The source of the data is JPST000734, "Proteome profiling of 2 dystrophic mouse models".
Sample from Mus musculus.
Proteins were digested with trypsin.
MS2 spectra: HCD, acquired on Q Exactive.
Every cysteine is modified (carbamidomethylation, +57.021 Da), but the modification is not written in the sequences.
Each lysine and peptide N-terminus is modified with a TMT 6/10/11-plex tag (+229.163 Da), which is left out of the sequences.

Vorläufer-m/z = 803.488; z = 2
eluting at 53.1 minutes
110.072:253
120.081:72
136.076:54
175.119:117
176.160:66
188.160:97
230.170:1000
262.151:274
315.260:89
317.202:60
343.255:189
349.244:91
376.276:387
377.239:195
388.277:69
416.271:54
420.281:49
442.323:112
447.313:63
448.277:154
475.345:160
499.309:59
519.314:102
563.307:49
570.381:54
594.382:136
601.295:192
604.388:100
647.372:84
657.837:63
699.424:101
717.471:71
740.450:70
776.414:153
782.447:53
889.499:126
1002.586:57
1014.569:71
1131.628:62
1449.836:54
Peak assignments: 376.276 (y1 +K), 475.345 (y2 +V), 604.388 (y3 +E), 717.471 (y4 +I), 377.239 (b1 +F), 448.277 (b2 +A), 519.314 (b3 +A), 647.372 (b4 +Q), 776.414 (b5 +E), 889.499 (b6 +L), 1002.586 (b7 +I), 1131.628 (b8 +E), 349.244 (a1), 420.281 (a2), 120.081 (immonium F), 230.170 (whole tag)
Top hit: FAAQELIEVK (almost certain)
Mods: only the fixed ones | Molecular formula: C69[13C]8H126N14[15N]2O20 | Calculated mass: 1604.9543 Da | Bonds covered: 9 of 9 | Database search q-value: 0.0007 | Source protein: N(6)-adenosine-methyltransferase catalytic subunit METTL3 (Mettl3, Q8C3P7) | Position in protein: 123-132 | Observed mass: 1604.961 Da | Order taken from the database: none
Likely interfering peptide: LVQEVTDFAK (2+, m/z 804.48): 442.323 (b2), 447.313 (y2), 570.381 (b3), 594.382 (y3), 699.424 (b4), 1014.569 (b7)